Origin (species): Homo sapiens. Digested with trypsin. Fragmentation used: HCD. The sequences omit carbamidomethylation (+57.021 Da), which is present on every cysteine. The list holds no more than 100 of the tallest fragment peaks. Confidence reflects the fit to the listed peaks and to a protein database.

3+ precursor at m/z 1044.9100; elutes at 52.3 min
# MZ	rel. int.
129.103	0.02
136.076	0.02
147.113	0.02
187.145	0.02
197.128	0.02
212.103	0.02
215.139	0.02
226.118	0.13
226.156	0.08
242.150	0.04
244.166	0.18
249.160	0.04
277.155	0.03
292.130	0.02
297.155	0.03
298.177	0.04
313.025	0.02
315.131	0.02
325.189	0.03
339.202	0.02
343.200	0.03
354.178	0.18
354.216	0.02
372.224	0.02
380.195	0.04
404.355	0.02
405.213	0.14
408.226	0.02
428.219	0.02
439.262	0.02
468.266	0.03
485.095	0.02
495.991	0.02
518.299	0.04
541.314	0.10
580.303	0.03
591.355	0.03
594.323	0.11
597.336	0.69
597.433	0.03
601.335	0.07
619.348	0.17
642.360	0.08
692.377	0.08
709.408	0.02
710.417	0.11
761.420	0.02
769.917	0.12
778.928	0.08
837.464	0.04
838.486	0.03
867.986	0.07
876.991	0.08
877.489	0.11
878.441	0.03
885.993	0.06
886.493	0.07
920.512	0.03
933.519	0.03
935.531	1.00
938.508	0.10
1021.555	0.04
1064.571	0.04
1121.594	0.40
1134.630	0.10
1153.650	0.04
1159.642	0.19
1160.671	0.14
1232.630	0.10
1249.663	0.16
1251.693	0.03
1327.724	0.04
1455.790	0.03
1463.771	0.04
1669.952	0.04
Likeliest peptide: LYQLTPKPFAPAGATLTIQGEPGALPQQPK (confidence 0.99)
Calculated monoisotopic mass: 3131.7019 Da
Precursor error: +2.0 ppm
Matched intensity: 80%
Cleavages seen: 20 of 29
From protein: BRD4-interacting chromatin-remodeling complex-associated protein (BICRA, Q9NZM4)
Taxon: Homo sapiens
Ion assignments: {"y9+": 935.53, "y5+": 597.34, "y11+": 1121.59, "b10+": 1159.64, "y2+": 244.17, "internal PQQ": 354.18, "b5+": 619.35, "y12+": 1249.66, "b3+": 405.21, "internal PQ": 226.12, "b15-H2O++": 769.92, "y6+": 710.42, "b17-NH3++": 877.49, "y12-NH3+": 1232.63, "internal PKPFA": 541.31, "b15++": 778.93, "b17-H2O++": 876.99, "y2-H2O+": 226.16, "b17++ M+1": 886.49, "b5-H2O+": 601.34, "b17++": 885.99, "b4+": 518.30, "internal QL": 242.15, "y10+": 1064.57, "y14+": 1463.77, "b12+": 1327.72, "a2+": 249.16, "b16+": 1669.95, "b14+": 1455.79, "y9++": 468.27, "internal QLT": 343.20, "y8+": 838.49, "b18-H2O++": 933.52, "y5-NH3+": 580.30, "internal APAG": 297.16, "internal QLT-H2O": 325.19, "b2+": 277.16, "y3-H2O+": 354.22, "internal QGE": 315.13, "internal LT-H2O": 197.13, "y1+": 147.11, "y3+": 372.22, "internal LT": 215.14, "Y immonium": 136.08, "internal YQ": 292.13, "y1-H2O+": 129.10, "internal LT-CO": 187.15, "internal LPQ": 339.20}